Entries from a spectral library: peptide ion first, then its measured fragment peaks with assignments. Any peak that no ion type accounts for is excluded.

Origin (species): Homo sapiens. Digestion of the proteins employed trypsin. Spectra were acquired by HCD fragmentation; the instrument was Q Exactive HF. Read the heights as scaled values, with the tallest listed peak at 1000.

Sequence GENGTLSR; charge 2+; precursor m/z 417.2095
647.347  787 [y6]
630.321  318 [y6-NH3]
629.337  93 [y6-H2O]
533.304  426 [y5]
515.295  74 [y5-H2O]
476.283  173 [y4]
375.235  338 [y3]
315.171  65 [y6-H2O++]
262.151  376 [y2]
245.124  95 [y2-NH3]
215.139  45 [internal-TL]
201.123  54 [internal-LS]
187.071  458 [b2]
175.119  427 [y1]
172.072  62 [internal-NG]
159.076  1000 [a2]
158.093  68 [y1-NH3]
102.055  341 [immonium E]
Confidence in the match: 0.99

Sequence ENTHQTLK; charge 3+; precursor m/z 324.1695
489.303  100 [y4]
472.277  150 [y4-NH3]
412.717  96 [y7-NH3++]
364.208  128 [y6++]
313.685  235 [y5++]
266.126  91 [internal-HQ]
260.197  220 [y2]
239.114  169 [internal-TH]
226.083  120 [b2-H2O]
147.113  931 [y1]
130.087  932 [y1-NH3]
129.103  1000 [y1-H2O]
110.072  668 [immonium H]
102.055  268 [a1]
101.071  125 [immonium Q]
Confidence in the match: 0.99